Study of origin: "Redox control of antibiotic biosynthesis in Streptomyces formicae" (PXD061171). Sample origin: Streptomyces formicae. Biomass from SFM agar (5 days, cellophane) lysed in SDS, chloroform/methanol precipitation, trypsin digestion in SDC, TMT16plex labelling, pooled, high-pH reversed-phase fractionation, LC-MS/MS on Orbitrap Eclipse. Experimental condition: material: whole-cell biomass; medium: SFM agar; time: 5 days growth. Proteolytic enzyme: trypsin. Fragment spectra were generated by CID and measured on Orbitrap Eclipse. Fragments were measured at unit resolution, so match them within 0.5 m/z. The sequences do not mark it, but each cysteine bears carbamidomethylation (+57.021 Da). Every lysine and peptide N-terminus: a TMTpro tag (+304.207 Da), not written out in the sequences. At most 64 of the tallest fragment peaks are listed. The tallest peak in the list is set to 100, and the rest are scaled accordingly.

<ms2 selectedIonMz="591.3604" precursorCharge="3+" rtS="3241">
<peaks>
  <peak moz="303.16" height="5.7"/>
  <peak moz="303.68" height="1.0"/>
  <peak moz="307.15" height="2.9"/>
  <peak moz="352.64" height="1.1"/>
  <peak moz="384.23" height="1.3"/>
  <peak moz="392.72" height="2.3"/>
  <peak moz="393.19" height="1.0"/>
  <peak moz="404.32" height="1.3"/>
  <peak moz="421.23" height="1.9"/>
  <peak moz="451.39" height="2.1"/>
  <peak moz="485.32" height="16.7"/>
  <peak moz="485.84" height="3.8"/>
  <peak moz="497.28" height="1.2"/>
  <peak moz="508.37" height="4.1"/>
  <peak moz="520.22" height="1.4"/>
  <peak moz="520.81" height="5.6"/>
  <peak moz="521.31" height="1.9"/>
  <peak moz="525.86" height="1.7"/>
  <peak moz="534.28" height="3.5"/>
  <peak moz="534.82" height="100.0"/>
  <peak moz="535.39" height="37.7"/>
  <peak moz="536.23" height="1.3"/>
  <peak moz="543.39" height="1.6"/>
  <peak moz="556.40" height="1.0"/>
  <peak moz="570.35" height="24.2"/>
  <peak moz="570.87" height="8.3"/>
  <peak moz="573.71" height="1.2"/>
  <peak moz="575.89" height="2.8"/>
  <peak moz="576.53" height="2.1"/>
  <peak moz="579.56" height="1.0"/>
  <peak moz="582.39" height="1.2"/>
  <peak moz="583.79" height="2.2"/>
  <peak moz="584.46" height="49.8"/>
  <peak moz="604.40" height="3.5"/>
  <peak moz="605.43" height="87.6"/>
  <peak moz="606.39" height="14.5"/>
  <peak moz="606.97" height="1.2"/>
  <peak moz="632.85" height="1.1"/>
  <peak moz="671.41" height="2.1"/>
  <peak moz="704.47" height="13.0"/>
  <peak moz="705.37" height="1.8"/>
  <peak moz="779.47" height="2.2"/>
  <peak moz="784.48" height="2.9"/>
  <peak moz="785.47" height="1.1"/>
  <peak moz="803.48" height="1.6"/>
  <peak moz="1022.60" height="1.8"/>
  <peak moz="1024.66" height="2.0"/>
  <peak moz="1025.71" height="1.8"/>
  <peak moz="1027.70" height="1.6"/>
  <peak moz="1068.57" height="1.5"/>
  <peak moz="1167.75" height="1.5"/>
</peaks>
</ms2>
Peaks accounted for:
- 451.39: y_1+ +K
- 508.37: y_2+ +G
- 605.43: y_3+ +P
- 303.16: y_3++
- 704.47: y_4+ +V
- 671.41: b_3+ +THQ
- 784.48: b_4+ +I
- 392.72: b_4++
- 485.32: b_6++ +GQ
- 534.82: b_7++ +V
- 1167.75: b_8+ +V
- 584.46: b_8++
- 606.39: y_3+ isotope
- 705.37: y_4+ isotope
- 785.47: b_4+ isotope
Potential peptides:
1) THQIGQVVPGK	0.99
PTMs: only the fixed ones
Chemical formula: C67[13C]14H136N18[15N]4O21
Monoisotopic mass: 1771.0601 Da
Backbone bonds with an ion: 7 of 10
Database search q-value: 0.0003